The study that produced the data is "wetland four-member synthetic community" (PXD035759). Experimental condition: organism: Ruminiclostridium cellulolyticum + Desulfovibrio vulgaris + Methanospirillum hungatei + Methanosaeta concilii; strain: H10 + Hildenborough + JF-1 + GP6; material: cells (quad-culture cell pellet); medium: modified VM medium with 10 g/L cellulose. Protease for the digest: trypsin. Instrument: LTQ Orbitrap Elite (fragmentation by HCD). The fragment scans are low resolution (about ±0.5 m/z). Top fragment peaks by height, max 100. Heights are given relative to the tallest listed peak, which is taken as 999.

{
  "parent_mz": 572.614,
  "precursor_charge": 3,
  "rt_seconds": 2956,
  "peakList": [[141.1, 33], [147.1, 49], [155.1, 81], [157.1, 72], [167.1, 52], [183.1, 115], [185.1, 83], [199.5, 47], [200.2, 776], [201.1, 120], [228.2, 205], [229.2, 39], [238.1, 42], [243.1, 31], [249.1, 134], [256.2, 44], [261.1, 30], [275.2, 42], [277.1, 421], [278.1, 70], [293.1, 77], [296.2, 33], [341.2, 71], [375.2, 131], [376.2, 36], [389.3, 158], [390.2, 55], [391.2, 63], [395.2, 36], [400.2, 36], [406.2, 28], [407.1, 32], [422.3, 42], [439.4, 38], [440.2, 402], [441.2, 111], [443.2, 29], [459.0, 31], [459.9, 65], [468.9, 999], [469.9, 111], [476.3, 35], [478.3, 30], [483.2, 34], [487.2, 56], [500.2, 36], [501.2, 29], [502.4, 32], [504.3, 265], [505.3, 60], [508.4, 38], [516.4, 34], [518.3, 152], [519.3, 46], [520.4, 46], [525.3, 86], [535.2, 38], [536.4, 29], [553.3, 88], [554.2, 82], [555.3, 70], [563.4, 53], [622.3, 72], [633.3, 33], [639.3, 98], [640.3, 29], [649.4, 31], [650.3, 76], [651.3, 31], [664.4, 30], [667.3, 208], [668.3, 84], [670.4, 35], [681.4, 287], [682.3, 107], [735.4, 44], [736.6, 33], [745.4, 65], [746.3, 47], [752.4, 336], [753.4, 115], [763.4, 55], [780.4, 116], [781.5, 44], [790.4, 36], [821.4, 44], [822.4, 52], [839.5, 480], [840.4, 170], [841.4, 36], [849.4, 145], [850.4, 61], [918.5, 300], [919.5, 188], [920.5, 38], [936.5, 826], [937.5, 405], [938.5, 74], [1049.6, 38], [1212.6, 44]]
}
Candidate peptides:
* NIFEYLPSAYENGAK (99%)
Modified residues: none
Chemical formula: C79H114N18O25
Monoisotopic mass: 1714.8203 Da
Intensity explained: 59%
Bonds covered: 12 of 14
Taxon: Ruminiclostridium cellulolyticum
Measured neutral mass: 1714.820 Da
Order not fixed by the main ion series: N1-I2, G13-A14
Assigned peaks: y1 at 147.1, a2 or y2-H2O at 200.2, b2 at 228.2, y3 at 275.2, b3 at 375.2, b3 iso1 at 376.2, y4 at 389.3, y4 iso1 at 390.2, y9(2+) at 468.9, b4-NH3 at 487.2, y5-H2O at 500.2, b4 at 504.3, b4 iso1 at 505.3, y5 at 518.3, y5 iso1 at 519.3, y10(2+) at 525.3, a5 at 639.3, b5-NH3 at 650.3, b5-NH3 iso1 at 651.3, b5 at 667.3, b5 iso1 at 668.3, y6 at 681.4, y6 iso1 at 682.3, y7 at 752.4, y7 iso1 at 753.4, b6-NH3 at 763.4, b6 at 780.4, b6 iso1 at 781.5, y8 at 839.5, y8 iso1 at 840.4, y9 at 936.5, y9 iso1 at 937.5, y10 at 1049.6, y11 at 1212.6